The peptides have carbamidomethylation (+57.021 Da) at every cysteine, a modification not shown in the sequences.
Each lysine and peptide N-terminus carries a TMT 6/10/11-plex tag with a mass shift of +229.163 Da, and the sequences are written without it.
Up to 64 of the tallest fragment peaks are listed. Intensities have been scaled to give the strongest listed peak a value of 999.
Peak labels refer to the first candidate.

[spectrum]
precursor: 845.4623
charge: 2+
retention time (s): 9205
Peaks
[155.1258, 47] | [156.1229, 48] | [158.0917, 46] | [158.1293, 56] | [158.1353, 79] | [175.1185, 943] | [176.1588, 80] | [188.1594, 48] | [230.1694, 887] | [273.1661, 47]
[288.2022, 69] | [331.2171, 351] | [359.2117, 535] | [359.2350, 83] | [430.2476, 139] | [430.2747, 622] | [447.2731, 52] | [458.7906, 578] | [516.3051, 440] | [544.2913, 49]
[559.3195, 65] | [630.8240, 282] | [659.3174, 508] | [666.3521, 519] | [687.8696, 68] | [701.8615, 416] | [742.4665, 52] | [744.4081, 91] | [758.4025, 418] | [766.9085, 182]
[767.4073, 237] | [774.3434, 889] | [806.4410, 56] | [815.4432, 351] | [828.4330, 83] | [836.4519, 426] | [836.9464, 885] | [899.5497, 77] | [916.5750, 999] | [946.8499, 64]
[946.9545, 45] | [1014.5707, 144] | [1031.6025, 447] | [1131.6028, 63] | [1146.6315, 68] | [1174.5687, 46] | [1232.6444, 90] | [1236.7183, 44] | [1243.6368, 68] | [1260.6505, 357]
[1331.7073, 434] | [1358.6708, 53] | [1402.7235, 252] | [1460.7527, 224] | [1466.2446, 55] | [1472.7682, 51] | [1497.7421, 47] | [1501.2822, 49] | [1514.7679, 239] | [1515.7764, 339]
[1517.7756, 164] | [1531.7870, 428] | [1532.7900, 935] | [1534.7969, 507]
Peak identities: 175.1185 y1 +R | 288.2022 y2 +I | 359.2350 y3 +A | 430.2747 y4 +A | 559.3195 y5 +E | 916.5750 y6 +K | 458.7906 y6^2+ | 1031.6025 y7 +D | 516.3051 y7^2+ | 1146.6315 y8 +D | 359.2117 b1 +E | 430.2476 b2 +A | 544.2913 b3 +N | 659.3174 b4 +D | 774.3434 b5 +D | 1131.6028 b6 +K | 1260.6505 b7 +E | 630.8240 b7^2+ | 666.3521 b8^2+ +A | 1402.7235 b9 +A | 701.8615 b9^2+ | 758.4025 b10^2+ +I | 158.0917 y1-17 | 899.5497 y6-17 | 1014.5707 y7-17 | 331.2171 a1 | 1232.6444 a7 | 836.4519 parent-18^2+ | 836.9464 parent-17^2+ | 230.1694 tag ion
Proposed sequence: EANDDKEAAIR, 99%
Mods: only the fixed ones
Elemental formula: C65[13C]8H122N18[15N]2O25
Calculated monoisotopic mass: 1688.9099 Da
Matched intensity: 68%
Order not shown by the fragments: none

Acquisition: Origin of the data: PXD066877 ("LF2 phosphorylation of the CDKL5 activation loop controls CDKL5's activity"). Sample species: Chlamydomonas reinhardtii. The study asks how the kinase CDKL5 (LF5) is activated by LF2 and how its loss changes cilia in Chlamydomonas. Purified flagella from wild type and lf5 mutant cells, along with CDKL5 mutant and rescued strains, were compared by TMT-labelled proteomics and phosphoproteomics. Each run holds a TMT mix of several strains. Experimental condition: method: TMT 6-plex, Q Exactive Plus. Digestion enzyme: trypsin. Acquired with HCD fragmentation.